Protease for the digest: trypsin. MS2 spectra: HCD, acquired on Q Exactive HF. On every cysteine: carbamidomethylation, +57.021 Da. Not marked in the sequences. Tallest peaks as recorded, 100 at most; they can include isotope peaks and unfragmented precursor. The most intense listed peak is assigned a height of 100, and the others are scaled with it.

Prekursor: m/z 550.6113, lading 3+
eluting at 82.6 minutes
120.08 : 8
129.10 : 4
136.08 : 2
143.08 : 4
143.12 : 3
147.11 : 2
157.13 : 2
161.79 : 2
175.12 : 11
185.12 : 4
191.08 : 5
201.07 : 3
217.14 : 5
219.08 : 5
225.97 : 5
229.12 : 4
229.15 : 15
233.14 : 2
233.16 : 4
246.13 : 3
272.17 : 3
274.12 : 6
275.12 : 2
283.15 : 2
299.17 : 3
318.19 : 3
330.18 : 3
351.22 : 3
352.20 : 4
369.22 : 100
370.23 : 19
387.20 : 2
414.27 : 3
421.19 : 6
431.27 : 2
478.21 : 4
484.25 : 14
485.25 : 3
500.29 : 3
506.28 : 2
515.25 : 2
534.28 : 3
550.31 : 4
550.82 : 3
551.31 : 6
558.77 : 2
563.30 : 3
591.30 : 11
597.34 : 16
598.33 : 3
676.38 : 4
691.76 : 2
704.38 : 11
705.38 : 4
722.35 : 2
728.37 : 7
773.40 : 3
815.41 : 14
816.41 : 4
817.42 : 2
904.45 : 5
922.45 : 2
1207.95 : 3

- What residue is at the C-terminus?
  R, arginine.

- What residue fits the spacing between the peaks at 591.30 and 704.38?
  The gap is 113.08, which matches leucine or isoleucine (L/I), residue mass 113.08.

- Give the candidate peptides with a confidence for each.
    LCFIGLMSMIDPPR, 99%

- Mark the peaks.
  y1 at 175.12; y2 at 272.17; y3 at 369.22; y3++ at 185.12; y4 at 484.25; y5 at 597.34; y5++ at 299.17; y6 at 728.37; y7 at 815.41; b2 at 274.12; b3 at 421.19; b4 at 534.28; b5 at 591.30; b6 at 704.38; b8 at 922.45; y3-H2O at 351.22; y3-NH3 at 352.20; b8-H2O at 904.45; a2 at 246.13; a4 at 506.28; a5 at 563.30; int. MS-CO at 191.08; int. MS-H2O at 201.07; int. MS at 219.08; int. FIGL at 431.27; int. CFIG at 478.21; immonium F at 120.08; b2 iso1 at 275.12; y3 iso1 at 370.23; b6 iso1 at 705.38

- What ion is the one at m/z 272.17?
  m/z 272.17 = y2; the last 2 residues (PR), charge 1+.

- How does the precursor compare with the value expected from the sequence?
  Since the calculated m/z is 550.6119, the error works out to -1.1 ppm.

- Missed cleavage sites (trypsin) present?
  The peptide contains none.